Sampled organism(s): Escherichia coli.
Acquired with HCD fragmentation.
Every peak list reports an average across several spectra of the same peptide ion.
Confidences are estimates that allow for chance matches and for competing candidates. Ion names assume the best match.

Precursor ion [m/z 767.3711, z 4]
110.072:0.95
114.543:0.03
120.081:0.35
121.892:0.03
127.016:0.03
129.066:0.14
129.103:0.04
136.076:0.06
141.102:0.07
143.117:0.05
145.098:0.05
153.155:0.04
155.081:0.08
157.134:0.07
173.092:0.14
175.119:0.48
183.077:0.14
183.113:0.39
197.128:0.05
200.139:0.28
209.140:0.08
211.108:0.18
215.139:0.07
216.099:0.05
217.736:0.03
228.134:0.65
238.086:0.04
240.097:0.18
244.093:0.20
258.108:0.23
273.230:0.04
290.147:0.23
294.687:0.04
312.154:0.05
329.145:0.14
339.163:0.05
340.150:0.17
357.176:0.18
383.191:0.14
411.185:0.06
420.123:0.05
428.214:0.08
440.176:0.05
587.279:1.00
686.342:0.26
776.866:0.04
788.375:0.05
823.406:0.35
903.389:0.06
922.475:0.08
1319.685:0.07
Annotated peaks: {"175.119": "y1 +R", "290.147": "y2 +D", "587.279": "y5 +PAE", "686.342": "y6 +V", "823.406": "y7 +H", "922.475": "y8 +V", "228.134": "b2 +LN", "357.176": "b3 +E", "428.214": "b4 +A", "211.108": "b2-NH3", "339.163": "b3-H2O", "340.150": "b3-NH3", "411.185": "b4-NH3", "200.139": "a2", "197.128": "internal VP", "216.099": "internal NE-CO", "240.097": "internal EQ-H2O", "244.093": "internal NE", "258.108": "internal EQ", "329.145": "internal AEQ", "110.072": "imm H", "120.081": "imm F"}
Leading candidate: LNEAEQVLDMFGDHFGLN[Deamidated]IVHVPAEDR
Estimated probability: 90%
Chemical formula: C135H204N36O44S | Source protein: GMP synthase [glutamine-hydrolyzing] (guaA, P04079) | Protein positions: 267-293 | Taxon: Escherichia coli | Order not fixed by the main ion series: L1-N2, E5-I19, P23-E25